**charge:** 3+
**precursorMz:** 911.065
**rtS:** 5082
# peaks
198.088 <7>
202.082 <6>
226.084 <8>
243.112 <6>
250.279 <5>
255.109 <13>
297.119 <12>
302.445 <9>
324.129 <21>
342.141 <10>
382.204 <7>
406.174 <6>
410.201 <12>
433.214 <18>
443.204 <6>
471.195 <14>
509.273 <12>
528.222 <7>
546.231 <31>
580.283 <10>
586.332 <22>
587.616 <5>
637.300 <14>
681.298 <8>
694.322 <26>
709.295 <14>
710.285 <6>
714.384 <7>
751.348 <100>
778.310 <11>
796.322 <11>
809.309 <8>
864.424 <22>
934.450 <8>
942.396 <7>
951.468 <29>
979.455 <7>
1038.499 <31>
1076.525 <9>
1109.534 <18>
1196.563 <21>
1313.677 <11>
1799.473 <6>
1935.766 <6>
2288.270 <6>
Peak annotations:
y5 433.214
y6 +F 580.283
y7 +G 637.300
y8 +G 694.322
y9 +G 751.348
y10 +L 864.424
y11 +S 951.468
y12 +S 1038.499
y13 +A 1109.534
y14 +S 1196.563
b3 +[+26.0157]-GGG 198.088
b4 +G 255.109
b5 +S 342.141
b7 +FG 546.231
b8 +Y 709.295
b9 +S 796.322
b5-H2O 324.129
b6-H2O 471.195
b7-H2O 528.222
b9-H2O 778.310
a8 681.298
GGS internal 202.082
Peptide candidates:
1. [+26.0157]-GGGGSFGYSYGGGSGGGFSASSLGGGFGGGSR - high, 90%
Modified residues: an acetaldehyde adduct on the N-terminus; Calculated mass: 2730.1695 Da; Intensity explained: 70%; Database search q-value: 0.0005; Protein match: Keratin, type I cytoskeletal 9 (KRT9, P35527); Protein positions: 64-95; Species: Homo sapiens; Measured neutral mass: 2730.173 Da; Order taken from the database: G1-G3, F6-G7, Y10-F18, G28-R32

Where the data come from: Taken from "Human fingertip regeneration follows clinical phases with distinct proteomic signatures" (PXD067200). The sample is from Homo sapiens. Sample details: material: wound fluid; clinical group: fingertip amputation wound; treatment: silicone finger cap. Enzyme used for proteolysis: trypsin. Acquired on Q Exactive HF.